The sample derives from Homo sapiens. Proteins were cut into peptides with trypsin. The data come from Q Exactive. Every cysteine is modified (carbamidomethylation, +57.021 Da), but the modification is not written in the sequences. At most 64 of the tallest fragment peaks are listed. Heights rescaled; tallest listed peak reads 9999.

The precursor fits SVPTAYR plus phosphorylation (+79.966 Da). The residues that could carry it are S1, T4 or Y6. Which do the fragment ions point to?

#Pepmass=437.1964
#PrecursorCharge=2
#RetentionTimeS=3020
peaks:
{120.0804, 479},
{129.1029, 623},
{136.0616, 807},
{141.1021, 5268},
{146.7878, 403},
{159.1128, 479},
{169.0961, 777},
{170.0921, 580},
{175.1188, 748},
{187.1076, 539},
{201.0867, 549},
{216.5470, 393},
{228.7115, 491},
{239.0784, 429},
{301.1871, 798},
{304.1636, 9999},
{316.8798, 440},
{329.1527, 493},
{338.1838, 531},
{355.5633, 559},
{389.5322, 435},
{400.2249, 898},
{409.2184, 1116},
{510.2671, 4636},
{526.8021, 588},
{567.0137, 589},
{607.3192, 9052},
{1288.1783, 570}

Fits S1, not T4: y5²⁺ at 304.1636, y4 at 510.2671 and y5 at 607.3192. The site that agrees with y5²⁺ at 304.1636, y4 at 510.2671 and y5 at 607.3192 is S1 and not Y6. With the modification at S1, the peptide reads S[+79.9663]VPTAYR.

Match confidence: very high
Matched peaks: 304.1636 [y5²⁺], 607.3192 [y5], 510.2671 [y4], 409.2184 [y3], 169.0961 [b2-H3PO4], 175.1188 [y1], 338.1838 [y2], 239.0784 [a2]